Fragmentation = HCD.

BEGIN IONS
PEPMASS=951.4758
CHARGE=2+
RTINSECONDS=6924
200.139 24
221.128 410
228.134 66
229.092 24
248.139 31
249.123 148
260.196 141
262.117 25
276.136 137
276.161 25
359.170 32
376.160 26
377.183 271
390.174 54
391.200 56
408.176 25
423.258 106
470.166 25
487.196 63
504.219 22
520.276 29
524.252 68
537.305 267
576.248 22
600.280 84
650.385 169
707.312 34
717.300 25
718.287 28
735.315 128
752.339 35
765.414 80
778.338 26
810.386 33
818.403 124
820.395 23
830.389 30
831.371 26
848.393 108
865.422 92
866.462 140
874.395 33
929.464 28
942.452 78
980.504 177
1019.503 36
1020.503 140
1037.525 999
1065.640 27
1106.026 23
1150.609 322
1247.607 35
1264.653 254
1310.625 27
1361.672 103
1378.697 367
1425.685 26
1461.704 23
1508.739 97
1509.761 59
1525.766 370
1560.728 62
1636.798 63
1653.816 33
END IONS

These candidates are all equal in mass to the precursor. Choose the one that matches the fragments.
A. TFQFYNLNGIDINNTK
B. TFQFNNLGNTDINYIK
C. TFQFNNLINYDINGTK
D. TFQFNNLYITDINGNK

Option B.

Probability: 99%
Peak labels: [(200.139, "int(NL-CO)"), (221.128, "a2"), (228.134, "int(NL)"), (229.092, "int(NN)"), (248.139, "int(FQ-CO)"), (249.123, "b2"), (260.196, "y2"), (262.117, "int(FN)"), (276.136, "int(FQ)"), (359.170, "b3-H2O"), (376.160, "int(FNN)"), (377.183, "b3"), (390.174, "int(QFN)"), (391.200, "int(INY)"), (423.258, "y3"), (504.219, "int(QFNN)"), (520.276, "y4-NH3"), (524.252, "b4"), (537.305, "y4"), (650.385, "y5"), (735.315, "b6-NH3"), (752.339, "b6"), (765.414, "y6"), (818.403, "y14-H2O^2+"), (848.393, "b7-NH3"), (865.422, "b7"), (866.462, "y7"), (980.504, "y8"), (1020.503, "y9-NH3"), (1037.525, "y9"), (1150.609, "y10"), (1264.653, "y11"), (1361.672, "y12-NH3"), (1378.697, "y12"), (1508.739, "y13-NH3"), (1525.766, "y13"), (1636.798, "y14-NH3"), (1653.816, "y14")]